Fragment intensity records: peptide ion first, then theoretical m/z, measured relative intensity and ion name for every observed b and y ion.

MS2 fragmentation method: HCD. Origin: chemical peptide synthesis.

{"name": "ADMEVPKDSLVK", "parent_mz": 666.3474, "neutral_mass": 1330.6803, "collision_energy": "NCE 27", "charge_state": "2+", "mz": [147.1128, 187.0713, 246.1812, 318.1118, 393.7396, 443.2738, 446.2973, 447.1544, 507.7951, 546.2228, 561.3243, 573.3154, 630.8289, 689.4192, 786.4720, 885.5404, 886.3975, 973.4295, 1014.5830, 1086.5135, 1145.6234, 1185.5820], "y": [13, 4, 6, 11, 3, 5, 8, 37, 4, 13, 3, 35, 8, 3, 100, 19, 3, 2, 9, 5, 3, 3], "annotation": ["y1", "b2", "y2", "b3", "y7++", "y8++", "y4", "b4", "y9++", "b5", "y5", "y10++", "y11++", "y6", "y7", "y8", "b8", "b9", "y9", "b10", "y10", "b11"]}

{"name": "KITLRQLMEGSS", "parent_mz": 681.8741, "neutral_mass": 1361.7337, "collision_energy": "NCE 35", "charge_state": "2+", "mz": [106.0499, 193.0819, 242.1863, 250.1034, 343.2340, 370.7425, 379.1460, 427.2845, 492.8048, 510.1864, 557.3260, 585.8368, 612.4191, 623.2705, 740.4777, 853.5618, 907.4302, 984.6023, 1020.5143, 1113.6449, 1121.5619, 1170.6664, 1234.6460, 1257.6984], "y": [18, 28, 15, 5, 5, 3, 7, 8, 13, 3, 15, 15, 16, 2, 10, 21, 15, 25, 16, 20, 100, 13, 33, 3], "annotation": ["y1", "y2", "b2", "y3", "b3", "b6++", "y4", "b7++", "b8++", "y5", "b9++", "b10++", "b5", "y6", "b6", "b7", "y8", "b8", "y9", "b9", "y10", "b10", "y11", "b11"]}

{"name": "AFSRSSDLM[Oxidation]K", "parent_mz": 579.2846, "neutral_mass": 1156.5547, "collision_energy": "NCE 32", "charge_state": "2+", "mz": [147.1128, 219.1128, 294.1482, 376.1721, 407.2323, 432.7141, 462.2459, 506.2318, 543.7661, 636.3100, 751.3369, 864.4210, 939.4564, 1011.4564], "y": [25, 5, 15, 2, 15, 2, 2, 2, 2, 2, 100, 55, 5, 18], "annotation": ["y1", "b2", "y2", "b7++", "y3", "b8++", "b4", "b9++", "y9++", "b6", "b7", "b8", "y8", "b9"]}

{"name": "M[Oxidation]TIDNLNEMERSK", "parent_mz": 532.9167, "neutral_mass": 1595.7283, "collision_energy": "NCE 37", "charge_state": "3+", "mz": [147.1128, 234.1448, 249.0903, 325.6682, 362.1744, 390.1895, 390.2459, 447.2109, 477.2014, 503.7529, 519.2885, 560.7744, 591.2443, 618.2879, 650.3290, 674.8299, 704.3284, 779.3716, 893.4146, 1006.4986, 1120.5415, 1235.5685], "y": [21, 9, 27, 7, 11, 7, 27, 11, 5, 11, 41, 17, 11, 35, 75, 18, 6, 72, 100, 17, 9, 20], "annotation": ["y1", "y2", "b2", "y5++", "b3", "y6++", "y3", "y7++", "b4", "y8++", "y4", "y9++", "b5", "y10++", "y5", "y11++", "b6", "y6", "y7", "y8", "y9", "y10"]}

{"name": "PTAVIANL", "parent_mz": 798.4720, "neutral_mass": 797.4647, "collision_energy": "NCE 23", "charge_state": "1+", "mz": [246.1448, 270.1448, 317.1819, 369.2133, 430.2660, 482.2973, 529.3344, 553.3344, 600.3715, 667.3774], "y": [4, 17, 2, 87, 17, 94, 10, 100, 7, 53], "annotation": ["y2", "b3", "y3", "b4", "y4", "b5", "y5", "b6", "y6", "b7"]}